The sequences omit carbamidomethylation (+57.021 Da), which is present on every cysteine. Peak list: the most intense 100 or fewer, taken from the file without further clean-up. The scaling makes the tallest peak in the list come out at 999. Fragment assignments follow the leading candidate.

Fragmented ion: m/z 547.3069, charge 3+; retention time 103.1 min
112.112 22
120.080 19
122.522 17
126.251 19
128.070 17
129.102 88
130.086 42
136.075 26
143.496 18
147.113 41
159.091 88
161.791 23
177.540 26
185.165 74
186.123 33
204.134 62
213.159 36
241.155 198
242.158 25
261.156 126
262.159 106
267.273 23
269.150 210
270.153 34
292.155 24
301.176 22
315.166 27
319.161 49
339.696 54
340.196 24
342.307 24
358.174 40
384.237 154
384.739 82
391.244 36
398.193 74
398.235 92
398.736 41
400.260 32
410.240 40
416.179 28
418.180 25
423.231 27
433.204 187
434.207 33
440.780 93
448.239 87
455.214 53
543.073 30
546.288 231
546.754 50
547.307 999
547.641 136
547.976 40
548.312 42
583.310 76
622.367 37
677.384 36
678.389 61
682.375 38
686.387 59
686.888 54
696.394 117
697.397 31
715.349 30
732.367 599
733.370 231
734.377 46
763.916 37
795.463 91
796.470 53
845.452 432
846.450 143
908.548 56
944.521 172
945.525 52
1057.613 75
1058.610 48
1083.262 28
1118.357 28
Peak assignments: 147.113 (y1); 319.161 (y3); 433.204 (y4); 732.367 (y6); 845.452 (y7); 423.231 (y7(2+)); 944.521 (y8); 1057.613 (y9); 686.387 (y12(2+)); 269.150 (b2); 398.193 (b3); 455.214 (b4); 583.310 (b5); 292.155 (b5(2+)); 696.394 (b6); 795.463 (b7); 398.235 (b7(2+)); 908.548 (b8); 129.102 (y1-18); 130.086 (y1-17); 416.179 (y4-17); 715.349 (y6-17); 358.174 (y6-17(2+)); 677.384 (y12-18(2+)); 678.389 (b6-18); 339.696 (b6-18(2+)); 112.112 (a1); 241.155 (a2); 547.307 (prec(3+)); 185.165 (int(LV-28)); 186.123 (int(GK)); 213.159 (int(LV)); 315.166 (int(EGK)); 159.091 (imm(W)); 242.158 (a2 M+1); 270.153 (b2 M+1); 340.196 (b6-18(2+) M+1); 398.736 (b7(2+) M+1); 434.207 (y4 M+1); 547.641 (prec(3+) M+1); 547.976 (prec(3+) M+2); 548.312 (prec(3+) M+3); 686.888 (y12(2+) M+1); 697.397 (b6 M+1); 733.370 (y6 M+1); 734.377 (y6 M+2); 796.470 (b7 M+1); 846.450 (y7 M+1); 945.525 (y8 M+1); 1058.610 (y9 M+1)
Peptide: [Delta:H(2)C(2)]-IEEGKLVIWINGDK (70%)

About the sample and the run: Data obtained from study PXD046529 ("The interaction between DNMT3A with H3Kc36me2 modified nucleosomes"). Source species: Homo sapiens. The sample: material: recombinant DNMT3A1 (1-427) in complex with H3Kc36me2 nucleosomes; treatment: EDC/sulfo-NHS cross-linking; extract: gel bands above DNMT3A1 1-427, tryptic digest. Proteolysis: trypsin. MS used: Orbitrap Fusion Lumos.